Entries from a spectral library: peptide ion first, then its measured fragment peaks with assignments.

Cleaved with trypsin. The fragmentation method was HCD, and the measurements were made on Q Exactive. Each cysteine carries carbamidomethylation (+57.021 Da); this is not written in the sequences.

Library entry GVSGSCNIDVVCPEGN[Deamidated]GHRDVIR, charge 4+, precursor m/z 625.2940
187.108 = 10 (internal VS)
199.108 = 14 (internal PE-28)
215.102 = 5 (internal DV)
226.119 = 8 (b3-18)
227.102 = 10 (internal PE)
228.134 = 5 (internal NI)
275.080 = 9 (internal CN)
284.123 = 5 (internal PEG)
343.159 = 5 (internal NID)
387.133 = 5 (internal CPE)
387.272 = 27 (y3)
417.546 = 9 (y11^3+)
418.230 = 10 (y7-17^2+)
426.745 = 100 (y7^2+)
438.272 = 9
447.236 = 6
461.257 = 9
466.219 = 8 (internal N[Deamidated]GHR)
468.224 = 6
475.254 = 7 (y8-18^2+)
475.747 = 8 (y8-17^2+)
484.256 = 10 (y8^2+)
502.299 = 10 (y4)
512.769 = 29 (y9^2+)
525.258 = 7
525.753 = 6
538.759 = 13
551.766 = 7
560.772 = 45
567.287 = 5
577.290 = 13 (y10^2+)
577.779 = 8
588.337 = 20
589.305 = 9
594.300 = 6
602.807 = 25
608.309 = 6
615.815 = 26
619.247 = 8
678.363 = 5
696.830 = 6 (y12-18^2+)
697.320 = 11 (y12-17^2+)
705.830 = 32 (y12^2+)
716.431 = 8
734.280 = 7
755.366 = 12 (y13^2+)
775.344 = 5 (b8)
804.903 = 7 (y14^2+)
805.418 = 5
809.397 = 6
815.500 = 7
833.345 = 5
834.393 = 6
835.461 = 11 (y7-17)
836.448 = 5
852.485 = 10 (y7)
862.413 = 9 (y15^2+)
864.359 = 9
873.353 = 5
890.369 = 16 (b9)
989.437 = 10 (b10)
1007.515 = 7
1008.503 = 5
1076.515 = 8
Estimated confidence: very high, 98%